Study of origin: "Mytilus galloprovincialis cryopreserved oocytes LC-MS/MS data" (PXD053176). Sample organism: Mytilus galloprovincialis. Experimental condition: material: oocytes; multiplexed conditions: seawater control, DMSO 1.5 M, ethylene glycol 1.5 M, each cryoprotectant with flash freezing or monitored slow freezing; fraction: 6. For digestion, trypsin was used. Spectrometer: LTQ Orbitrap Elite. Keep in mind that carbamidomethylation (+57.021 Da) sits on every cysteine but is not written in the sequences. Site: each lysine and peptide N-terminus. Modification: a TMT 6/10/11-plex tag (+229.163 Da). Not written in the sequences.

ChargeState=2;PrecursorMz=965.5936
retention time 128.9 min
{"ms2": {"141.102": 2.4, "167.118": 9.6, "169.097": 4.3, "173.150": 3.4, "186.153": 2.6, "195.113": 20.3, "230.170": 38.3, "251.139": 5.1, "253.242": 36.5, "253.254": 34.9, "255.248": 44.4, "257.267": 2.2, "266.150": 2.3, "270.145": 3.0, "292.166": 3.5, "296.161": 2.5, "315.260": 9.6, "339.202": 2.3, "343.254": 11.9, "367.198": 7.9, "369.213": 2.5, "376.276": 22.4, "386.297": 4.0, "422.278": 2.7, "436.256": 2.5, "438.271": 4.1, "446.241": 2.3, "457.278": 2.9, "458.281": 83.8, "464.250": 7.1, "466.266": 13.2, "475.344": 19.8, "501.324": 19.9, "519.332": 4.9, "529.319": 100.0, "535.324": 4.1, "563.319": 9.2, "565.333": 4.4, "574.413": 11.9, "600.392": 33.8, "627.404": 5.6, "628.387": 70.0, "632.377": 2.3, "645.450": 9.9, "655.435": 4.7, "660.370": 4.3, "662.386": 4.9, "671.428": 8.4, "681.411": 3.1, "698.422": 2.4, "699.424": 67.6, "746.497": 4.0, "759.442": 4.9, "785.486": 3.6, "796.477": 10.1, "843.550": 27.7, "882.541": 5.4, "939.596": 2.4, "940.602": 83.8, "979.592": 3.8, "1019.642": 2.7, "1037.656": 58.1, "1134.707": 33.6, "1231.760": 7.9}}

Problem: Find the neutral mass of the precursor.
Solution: From (m/z − 1.00728) × 2 we get 1929.173 Da.

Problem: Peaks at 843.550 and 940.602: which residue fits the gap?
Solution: The peaks are 97.052 apart, matching proline (P) with residue mass 97.053.

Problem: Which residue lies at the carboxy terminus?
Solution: Lysine, i.e. K.

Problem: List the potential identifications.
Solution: LDAVAPPPPPTAVVK
Chance of being right: 0.99

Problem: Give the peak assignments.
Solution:
y1 +K: 376.276
y2 +V: 475.344
y3 +V: 574.413
y4 +A: 645.450
y5 +T: 746.497
y6 +P: 843.550
y7 +P: 940.602
y8 +P: 1037.656
y8(2+): 519.332
y9 +P: 1134.707
y10 +P: 1231.760
b1 +L: 343.254
b2 +D: 458.281
b3 +A: 529.319
b4 +V: 628.387
b5 +A: 699.424
b6 +P: 796.477
y8-H2O: 1019.642
b5-H2O: 681.411
a1: 315.260
a3: 501.324
a4: 600.392
a5: 671.428
internal AP-CO: 141.102
internal PP-CO: 167.118
internal AP: 169.097
internal PP: 195.113
internal APP: 266.150
internal PTA: 270.145
internal PPP: 292.166
internal PPT: 296.161
internal AVAP: 339.202
internal PPTA: 367.198
internal PTAV: 369.213
internal PPPTA: 464.250
internal PPTAV: 466.266
internal PPPTAV: 563.319
internal PPTAVV: 565.333
tag ion: 230.170

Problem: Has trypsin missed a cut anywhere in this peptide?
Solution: Missed cleavages: none.